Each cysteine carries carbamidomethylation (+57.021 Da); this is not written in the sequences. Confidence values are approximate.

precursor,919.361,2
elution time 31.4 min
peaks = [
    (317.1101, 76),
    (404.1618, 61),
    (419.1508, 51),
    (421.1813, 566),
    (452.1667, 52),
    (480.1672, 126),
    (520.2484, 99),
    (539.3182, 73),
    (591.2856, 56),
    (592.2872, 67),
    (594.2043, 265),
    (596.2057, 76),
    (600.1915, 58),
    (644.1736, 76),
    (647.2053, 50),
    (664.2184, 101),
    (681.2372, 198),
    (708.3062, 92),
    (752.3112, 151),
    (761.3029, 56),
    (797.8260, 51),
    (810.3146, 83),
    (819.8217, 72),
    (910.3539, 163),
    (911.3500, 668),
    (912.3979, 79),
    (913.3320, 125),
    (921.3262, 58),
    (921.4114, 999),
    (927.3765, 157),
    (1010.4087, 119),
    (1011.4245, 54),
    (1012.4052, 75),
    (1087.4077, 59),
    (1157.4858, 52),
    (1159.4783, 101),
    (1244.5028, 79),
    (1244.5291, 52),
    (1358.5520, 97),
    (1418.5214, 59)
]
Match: NSDYNSFVCCAVCNK
Match confidence: 99%
Chemical formula: C74H112N22O27S3
Monoisotopic mass: 1836.7229 Da
Intensity explained: 58%
Bond coverage: 10 of 14
Annotated peaks: 317.1101 b3; 404.1618 y3-NH3; 421.1813 y3; 480.1672 b4; 520.2484 y4; 591.2856 y5; 594.2043 b5; 664.2184 b6-NH3; 681.2372 b6; 752.3112 y12-H2O(2+); 761.3029 y12(2+); 810.3146 b7-H2O; 910.3539 precursor-H2O(2+); 911.3500 y7; 927.3765 b8; 1010.4087 y8; 1087.4077 b9; 1157.4858 y9; 1244.5291 y10; 1358.5520 y11

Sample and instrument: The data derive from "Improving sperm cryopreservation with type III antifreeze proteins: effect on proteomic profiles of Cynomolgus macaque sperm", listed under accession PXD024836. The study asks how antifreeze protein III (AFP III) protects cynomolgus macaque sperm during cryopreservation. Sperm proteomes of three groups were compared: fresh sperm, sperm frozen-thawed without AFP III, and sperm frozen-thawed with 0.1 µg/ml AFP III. The sample: organism: Macaca fascicularis; material: sperm. Proteins were proteolysed with trypsin. Instrument used: timsTOF Pro.